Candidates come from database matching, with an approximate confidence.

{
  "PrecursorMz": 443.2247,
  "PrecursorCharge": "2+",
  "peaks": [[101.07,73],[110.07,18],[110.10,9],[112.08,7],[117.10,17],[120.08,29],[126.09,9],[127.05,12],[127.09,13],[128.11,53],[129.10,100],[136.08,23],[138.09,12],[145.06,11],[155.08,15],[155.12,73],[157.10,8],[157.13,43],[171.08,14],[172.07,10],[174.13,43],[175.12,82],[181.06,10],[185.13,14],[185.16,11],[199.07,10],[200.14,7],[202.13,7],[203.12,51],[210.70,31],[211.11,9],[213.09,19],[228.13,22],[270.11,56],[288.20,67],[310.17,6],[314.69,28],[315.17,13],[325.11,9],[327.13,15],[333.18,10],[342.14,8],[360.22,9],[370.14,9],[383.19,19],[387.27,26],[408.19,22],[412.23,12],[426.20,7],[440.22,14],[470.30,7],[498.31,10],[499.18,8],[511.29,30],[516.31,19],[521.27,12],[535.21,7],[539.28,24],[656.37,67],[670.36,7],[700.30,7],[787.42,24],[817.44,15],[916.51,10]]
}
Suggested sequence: (pyro)-QSGNEVLR [confident]
Explained intensity: 24% | Protein match: Putative ATP-binding protein YdiF (ydiF, O05519) | Protein positions: 321-328 | Precursor neutral mass: 884.435 Da
Ion assignments: 175.12 y1 +R, 288.20 y2 +L, 387.27 y3 +V, 516.31 y4 +E, 199.07 b2 +(pyro)-QS, 370.14 b4 +GN, 499.18 b5 +E, 498.31 y4-H2O, 670.36 y6-NH3, 181.06 b2-H2O, 171.08 a2, 342.14 a4, 101.07 immonium Q

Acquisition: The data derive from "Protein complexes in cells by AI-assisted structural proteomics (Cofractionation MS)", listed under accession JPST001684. The sample comes from Bacillus subtilis subsp. subtilis str. 168. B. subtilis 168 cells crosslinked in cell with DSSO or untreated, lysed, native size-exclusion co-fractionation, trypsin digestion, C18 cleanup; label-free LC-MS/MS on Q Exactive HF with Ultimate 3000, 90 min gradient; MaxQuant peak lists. Recorded for this sample: strain: 168. The proteins underwent trypsin digestion.